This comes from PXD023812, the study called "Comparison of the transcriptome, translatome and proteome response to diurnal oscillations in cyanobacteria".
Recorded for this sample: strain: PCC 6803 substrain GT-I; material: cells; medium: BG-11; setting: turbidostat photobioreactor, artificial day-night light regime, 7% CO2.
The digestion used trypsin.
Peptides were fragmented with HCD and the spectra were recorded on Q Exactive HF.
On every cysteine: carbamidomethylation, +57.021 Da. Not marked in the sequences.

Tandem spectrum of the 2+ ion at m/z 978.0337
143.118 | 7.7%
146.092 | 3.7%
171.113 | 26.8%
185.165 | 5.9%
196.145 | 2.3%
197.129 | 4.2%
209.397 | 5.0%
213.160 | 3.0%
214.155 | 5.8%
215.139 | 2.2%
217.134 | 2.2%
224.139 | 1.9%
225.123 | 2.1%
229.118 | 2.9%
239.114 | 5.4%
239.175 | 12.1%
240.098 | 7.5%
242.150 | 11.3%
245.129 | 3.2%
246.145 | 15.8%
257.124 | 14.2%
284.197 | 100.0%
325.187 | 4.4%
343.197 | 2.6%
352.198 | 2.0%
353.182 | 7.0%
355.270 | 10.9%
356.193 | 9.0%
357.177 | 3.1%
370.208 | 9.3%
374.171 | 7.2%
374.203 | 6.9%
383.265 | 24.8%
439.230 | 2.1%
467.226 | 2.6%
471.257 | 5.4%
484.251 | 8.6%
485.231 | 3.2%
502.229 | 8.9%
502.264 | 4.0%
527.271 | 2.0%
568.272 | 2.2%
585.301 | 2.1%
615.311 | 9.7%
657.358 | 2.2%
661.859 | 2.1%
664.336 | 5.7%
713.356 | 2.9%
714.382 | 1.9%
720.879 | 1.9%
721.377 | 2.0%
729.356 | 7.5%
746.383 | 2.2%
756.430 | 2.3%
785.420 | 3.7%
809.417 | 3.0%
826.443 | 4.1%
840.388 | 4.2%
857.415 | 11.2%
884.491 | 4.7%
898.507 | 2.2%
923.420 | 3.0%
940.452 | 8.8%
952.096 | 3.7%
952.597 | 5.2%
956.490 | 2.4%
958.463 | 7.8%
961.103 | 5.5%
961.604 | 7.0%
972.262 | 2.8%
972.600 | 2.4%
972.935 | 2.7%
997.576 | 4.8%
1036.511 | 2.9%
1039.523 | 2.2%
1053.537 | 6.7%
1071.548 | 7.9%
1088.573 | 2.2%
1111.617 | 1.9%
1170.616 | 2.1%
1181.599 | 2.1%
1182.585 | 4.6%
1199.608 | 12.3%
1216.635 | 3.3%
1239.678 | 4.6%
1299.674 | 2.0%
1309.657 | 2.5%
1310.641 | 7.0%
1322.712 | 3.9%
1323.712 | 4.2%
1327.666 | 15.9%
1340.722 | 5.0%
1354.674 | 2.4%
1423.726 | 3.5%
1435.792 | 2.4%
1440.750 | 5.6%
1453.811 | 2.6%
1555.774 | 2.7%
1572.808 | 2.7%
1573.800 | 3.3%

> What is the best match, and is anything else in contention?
{"AVIVPFEQLNQTLQQIN": "high"}

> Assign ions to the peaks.
143.118 [a2], 171.113 [b2], 229.118 [y2-NH3], 246.145 [y2], 284.197 [b3], 325.187 [int(QTL-H2O)], 343.197 [int(QTL)], 355.270 [a4], 356.193 [y3-H2O], 357.177 [y3-NH3], 370.208 [int(LQQ)], 374.171 [int(PFE)], 374.203 [y3], 383.265 [b4], 471.257 [int(QTLQ)], 484.251 [y4-H2O], 485.231 [y4-NH3], 502.229 [int(PFEQ)], 502.264 [y4], 615.311 [int(PFEQL)], 729.356 [int(PFEQLN)], 756.430 [b7], 826.443 [y7-H2O], 884.491 [b8], 997.576 [b9], 1111.617 [b10], 1239.678 [b11], 1322.712 [b12-H2O], 1323.712 [b12-H2O iso1], 1340.722 [b12], 1435.792 [b13-H2O], 1453.811 [b13], 1555.774 [y13-NH3], 1572.808 [y13], 1573.800 [y13 iso1]